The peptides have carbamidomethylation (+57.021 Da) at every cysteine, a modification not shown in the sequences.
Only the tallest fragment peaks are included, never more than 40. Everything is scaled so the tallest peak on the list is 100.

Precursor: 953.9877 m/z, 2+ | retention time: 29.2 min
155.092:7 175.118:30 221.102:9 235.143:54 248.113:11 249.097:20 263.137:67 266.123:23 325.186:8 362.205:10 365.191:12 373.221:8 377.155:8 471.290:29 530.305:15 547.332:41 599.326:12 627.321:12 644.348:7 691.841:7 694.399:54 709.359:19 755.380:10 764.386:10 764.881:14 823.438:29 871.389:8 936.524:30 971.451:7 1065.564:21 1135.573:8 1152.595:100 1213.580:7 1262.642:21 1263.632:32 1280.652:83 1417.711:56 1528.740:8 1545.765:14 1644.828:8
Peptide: YVVQHQSEIEFPFKR
How sure: confident
PTMs: none
Elemental formula: C89H131N23O24
Precursor error: -6.8 ppm
Share of listed intensity explained: 88%
Backbone bonds with an ion: 11 of 14
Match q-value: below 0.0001
Protein: Histidine--tRNA ligase (hisS, A5F9R5)
Location: 128-142
Neutral mass: 1905.961 Da
Interpreted peaks:
155.092 7 unassigned
175.118 30 y1+
221.102 9 unassigned
235.143 54 a2+
248.113 11 unassigned
249.097 20 unassigned
263.137 67 b2+
266.123 23 QH internal
325.186 8 unassigned
362.205 10 b3+
365.191 12 VQH internal
373.221 8 PFK internal
377.155 8 unassigned
471.290 29 unassigned
530.305 15 y4-NH3+
547.332 41 y4+
599.326 12 a5+
627.321 12 b5+
644.348 7 unassigned
691.841 7 unassigned
694.399 54 y5+
709.359 19 y11++
755.380 10 b6+
764.386 10 y12-H2O++
764.881 14 y12-NH3++
823.438 29 y6+
871.389 8 unassigned
936.524 30 y7+
971.451 7 b8+
1065.564 21 y8+
1135.573 8 y9-NH3+
1152.595 100 y9+
1213.580 7 b10+
1262.642 21 y10-H2O+
1263.632 32 y10-NH3+
1280.652 83 y10+
1417.711 56 y11+
1528.740 8 y12-NH3+
1545.765 14 y12+
1644.828 8 y13+

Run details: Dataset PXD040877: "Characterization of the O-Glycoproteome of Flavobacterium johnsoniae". Sample from Flavobacterium johnsoniae UW101. Conditions of this sample: strain: UW101; material: soluble fraction; extract: SDS-PAGE gel bands, trypsin digest. The digest was prepared with trypsin. Instrument: Orbitrap Fusion Lumos.